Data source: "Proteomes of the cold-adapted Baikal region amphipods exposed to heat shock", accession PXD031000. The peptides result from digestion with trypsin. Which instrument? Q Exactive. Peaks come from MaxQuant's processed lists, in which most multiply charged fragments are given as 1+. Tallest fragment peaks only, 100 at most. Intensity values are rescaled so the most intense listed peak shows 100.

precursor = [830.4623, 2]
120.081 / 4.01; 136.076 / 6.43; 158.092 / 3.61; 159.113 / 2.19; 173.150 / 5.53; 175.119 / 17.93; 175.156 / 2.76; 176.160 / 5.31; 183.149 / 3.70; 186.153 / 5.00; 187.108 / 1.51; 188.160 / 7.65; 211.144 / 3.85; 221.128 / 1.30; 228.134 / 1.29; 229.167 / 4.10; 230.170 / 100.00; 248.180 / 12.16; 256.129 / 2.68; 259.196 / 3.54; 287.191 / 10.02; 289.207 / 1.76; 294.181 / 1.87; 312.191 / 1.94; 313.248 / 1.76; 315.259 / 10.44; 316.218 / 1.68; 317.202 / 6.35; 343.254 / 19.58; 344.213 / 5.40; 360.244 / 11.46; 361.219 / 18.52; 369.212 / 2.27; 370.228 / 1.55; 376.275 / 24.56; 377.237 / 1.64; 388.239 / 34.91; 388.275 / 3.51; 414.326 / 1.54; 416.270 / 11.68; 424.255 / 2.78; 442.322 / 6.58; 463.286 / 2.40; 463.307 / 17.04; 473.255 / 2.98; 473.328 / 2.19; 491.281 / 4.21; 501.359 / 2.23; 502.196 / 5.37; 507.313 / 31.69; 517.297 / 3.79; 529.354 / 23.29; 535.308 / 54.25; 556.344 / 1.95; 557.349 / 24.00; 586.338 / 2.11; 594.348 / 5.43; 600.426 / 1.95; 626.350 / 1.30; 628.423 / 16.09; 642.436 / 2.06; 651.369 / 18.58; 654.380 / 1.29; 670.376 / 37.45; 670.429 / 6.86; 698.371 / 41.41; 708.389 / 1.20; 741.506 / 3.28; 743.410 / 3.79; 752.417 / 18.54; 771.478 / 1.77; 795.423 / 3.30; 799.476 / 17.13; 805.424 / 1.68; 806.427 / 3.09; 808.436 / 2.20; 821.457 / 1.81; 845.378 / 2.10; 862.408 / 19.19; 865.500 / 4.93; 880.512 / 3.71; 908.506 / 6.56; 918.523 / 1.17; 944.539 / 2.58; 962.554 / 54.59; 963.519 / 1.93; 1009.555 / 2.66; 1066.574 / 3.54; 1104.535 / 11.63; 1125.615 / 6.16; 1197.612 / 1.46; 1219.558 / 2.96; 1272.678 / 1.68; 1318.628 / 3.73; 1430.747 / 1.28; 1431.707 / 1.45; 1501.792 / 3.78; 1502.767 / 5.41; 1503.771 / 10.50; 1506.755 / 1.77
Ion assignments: [(376.275, "y1+ +K[TMT6plex]"), (463.307, "y2+ +S"), (594.348, "y3+ +M"), (651.369, "y4+ +G"), (752.417, "y5+ +T"), (865.500, "y6+ +L"), (962.554, "y7+ +P"), (1125.615, "y8+ +Y"), (1272.678, "y9+ +F"), (287.191, "b1+ +[TMT6plex]-G"), (388.239, "b2+ +T"), (535.308, "b3+ +F"), (698.371, "b4+ +Y"), (795.423, "b5+ +P"), (908.506, "b6+ +L"), (1009.555, "b7+ +T"), (1066.574, "b8+ +G"), (1197.612, "b9+ +M"), (944.539, "y7-H2O+"), (370.228, "b2-H2O+"), (517.297, "b3-H2O+"), (259.196, "a1+"), (360.244, "a2+"), (507.313, "a3+"), (670.376, "a4+"), (880.512, "a6+"), (821.457, "precursor-H2O++"), (183.149, "PL-CO internal"), (211.144, "PL internal"), (294.181, "PLT-H2O internal"), (312.191, "PLT internal"), (369.212, "PLTG internal"), (120.081, "imm(F)"), (136.076, "imm(Y)"), (230.170, "whole tag")]
Candidate sequences:
  [TMT6plex]-GTFYPLTGMSK[TMT6plex] [99%]
Mods: a TMT 6/10/11-plex tag on the N-terminus and a TMT 6/10/11-plex tag on K11 | Theoretical neutral mass: 1658.9108 Da | Error: -0.4 ppm | Explained intensity: 59%